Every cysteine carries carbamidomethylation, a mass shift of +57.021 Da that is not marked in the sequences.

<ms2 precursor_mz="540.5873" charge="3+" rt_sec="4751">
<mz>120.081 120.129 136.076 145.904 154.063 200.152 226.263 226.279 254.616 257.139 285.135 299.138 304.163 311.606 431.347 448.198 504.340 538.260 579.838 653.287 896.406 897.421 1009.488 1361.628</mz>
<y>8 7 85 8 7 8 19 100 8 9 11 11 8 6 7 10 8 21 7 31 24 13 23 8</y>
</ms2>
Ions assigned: y(2) +ER 304.163; y(4) +SF 538.260; y(5) +D 653.287; y(8) +GSV 896.406; y(9) +I 1009.488; a(2) 299.138; int FH-CO 257.139; int FH 285.135; int YFH 448.198; imm F 120.081; imm Y 136.076
Call: YYFHIGSVDSFER
Reliability: good
Modifications: none; Formula: C76H102N18O22; Precursor mass error: -0.9 ppm; Explained intensity: 54%; Cleavages seen: 5 of 12; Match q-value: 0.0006; Protein: AAA+ ATPase domain-containing protein (CHLRE_01g019850v5, A0A2K3E613); Protein positions: 272-284; Measured neutral mass: 1618.740 Da

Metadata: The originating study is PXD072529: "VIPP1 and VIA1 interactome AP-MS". Species listed for the study: Synechocystis sp. PCC 6803 and Chlamydomonas reinhardtii. Recorded for this sample: extract: co-immunoprecipitation eluate, in-gel trypsin digest. Peptides were generated by digestion with trypsin. MS/MS fragmentation: HCD.